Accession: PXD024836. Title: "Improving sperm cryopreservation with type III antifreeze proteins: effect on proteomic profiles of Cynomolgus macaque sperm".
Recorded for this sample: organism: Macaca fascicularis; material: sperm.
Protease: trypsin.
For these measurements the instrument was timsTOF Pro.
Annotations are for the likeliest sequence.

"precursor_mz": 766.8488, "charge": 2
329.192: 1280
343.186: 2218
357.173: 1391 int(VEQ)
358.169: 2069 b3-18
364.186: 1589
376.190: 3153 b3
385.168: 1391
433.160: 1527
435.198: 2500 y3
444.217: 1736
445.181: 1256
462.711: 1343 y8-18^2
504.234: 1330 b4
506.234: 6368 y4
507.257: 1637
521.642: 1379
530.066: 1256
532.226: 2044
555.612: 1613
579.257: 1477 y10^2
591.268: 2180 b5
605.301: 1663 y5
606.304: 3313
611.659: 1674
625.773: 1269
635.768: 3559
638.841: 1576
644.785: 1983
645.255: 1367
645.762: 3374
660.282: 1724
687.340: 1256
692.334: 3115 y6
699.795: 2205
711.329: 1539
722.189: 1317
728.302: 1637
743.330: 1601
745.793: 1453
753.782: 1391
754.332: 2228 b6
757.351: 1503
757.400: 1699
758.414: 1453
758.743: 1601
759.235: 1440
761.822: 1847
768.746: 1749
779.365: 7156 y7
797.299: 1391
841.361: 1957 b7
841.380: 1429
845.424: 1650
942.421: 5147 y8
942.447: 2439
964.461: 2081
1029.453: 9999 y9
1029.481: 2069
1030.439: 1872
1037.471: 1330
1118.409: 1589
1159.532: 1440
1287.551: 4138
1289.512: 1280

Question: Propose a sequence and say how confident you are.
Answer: FVEQSYSSVAEMR
Assignment confidence: 99%

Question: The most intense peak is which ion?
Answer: m/z 1029.453 is y9: the last 9 residues (SYSSVAEMR), charge 1+.

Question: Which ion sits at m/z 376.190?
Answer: The annotation at m/z 376.190 is b3, which stands for the first 3 residues (FVE), charge 1+.

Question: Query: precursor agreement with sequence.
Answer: Error -9.5 ppm vs. calculated m/z 766.8561.

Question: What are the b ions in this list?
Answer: b3, b4, b5, b6 and b7.